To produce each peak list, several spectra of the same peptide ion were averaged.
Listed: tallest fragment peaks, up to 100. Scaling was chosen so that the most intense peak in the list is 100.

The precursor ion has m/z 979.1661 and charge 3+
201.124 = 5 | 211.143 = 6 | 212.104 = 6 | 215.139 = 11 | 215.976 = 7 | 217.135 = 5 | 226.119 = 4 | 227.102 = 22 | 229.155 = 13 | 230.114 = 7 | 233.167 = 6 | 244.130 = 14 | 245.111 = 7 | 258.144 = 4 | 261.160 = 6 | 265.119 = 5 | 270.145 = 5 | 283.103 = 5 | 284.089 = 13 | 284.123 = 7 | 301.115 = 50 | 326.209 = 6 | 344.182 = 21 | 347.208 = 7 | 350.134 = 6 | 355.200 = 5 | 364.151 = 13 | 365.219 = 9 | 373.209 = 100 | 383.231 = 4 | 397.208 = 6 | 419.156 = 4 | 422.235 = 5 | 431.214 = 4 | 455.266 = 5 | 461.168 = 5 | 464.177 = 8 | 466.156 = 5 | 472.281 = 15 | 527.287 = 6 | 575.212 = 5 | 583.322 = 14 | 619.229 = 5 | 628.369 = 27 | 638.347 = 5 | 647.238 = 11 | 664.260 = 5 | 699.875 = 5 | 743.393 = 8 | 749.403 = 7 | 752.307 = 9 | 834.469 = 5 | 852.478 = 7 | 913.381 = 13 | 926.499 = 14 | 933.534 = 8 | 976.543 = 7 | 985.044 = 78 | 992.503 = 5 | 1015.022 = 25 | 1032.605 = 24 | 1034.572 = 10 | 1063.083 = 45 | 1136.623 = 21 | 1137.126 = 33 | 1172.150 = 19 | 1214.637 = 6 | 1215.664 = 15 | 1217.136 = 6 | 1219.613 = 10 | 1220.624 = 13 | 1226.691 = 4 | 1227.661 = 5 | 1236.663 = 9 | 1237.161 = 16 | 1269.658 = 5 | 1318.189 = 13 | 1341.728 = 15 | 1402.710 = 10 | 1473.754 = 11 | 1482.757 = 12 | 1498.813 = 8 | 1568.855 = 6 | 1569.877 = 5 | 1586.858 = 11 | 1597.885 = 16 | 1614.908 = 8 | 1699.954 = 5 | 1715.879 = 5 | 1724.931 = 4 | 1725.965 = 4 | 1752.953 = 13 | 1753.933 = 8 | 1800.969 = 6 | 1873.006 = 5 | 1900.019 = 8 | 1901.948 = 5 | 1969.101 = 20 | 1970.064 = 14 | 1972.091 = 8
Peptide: NGEYEAFGVPATILANFLREN(+0.98)GVVPEK
Match probability: 95%
Mods: deamidation on N21 | Chemical formula: C133H203N33O42 | Calculated mass: 2934.4763 Da | Share of listed intensity explained: 56% | Backbone bonds with an ion: 16 of 26
Matched peaks: 373.209 y3 +PEK; 472.281 y4 +V; 628.369 y6 +GV; 743.393 y7 +N(+0.98); 1402.710 y12; 1473.754 y13 +A; 1586.858 y14 +L; 1699.954 y15 +I; 1800.969 y16 +T; 1969.101 y18 +PA; 985.044 y18^2; 1034.572 y19^2 +V; 1063.083 y20^2 +G; 1136.623 y21^2 +F; 1172.150 y22^2 +A; 1236.663 y23^2 +E; 1318.189 y24^2 +Y; 301.115 b3 +NGE; 464.177 b4 +Y; 664.260 b6 +EA; 258.144 y2-H2O; 355.200 y3-H2O; 1568.855 y14-H2O; 976.543 y18-NH3^2; 1227.661 y23-H2O^2; 283.103 b3-H2O; 284.089 b3-NH3; 575.212 b5-H2O; 647.238 b6-NH3; 215.139 TI internal; 227.102 PE internal; 233.167 FL-CO internal; 261.160 FL internal; 270.145 PAT internal; 350.134 GEY internal; 364.151 YEA internal; 383.231 PATI internal; 1137.126 y21^2 isotope; 1237.161 y23^2 isotope; 1569.877 y14-H2O isotope

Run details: The sample originates from Escherichia coli. MS/MS fragmentation: HCD.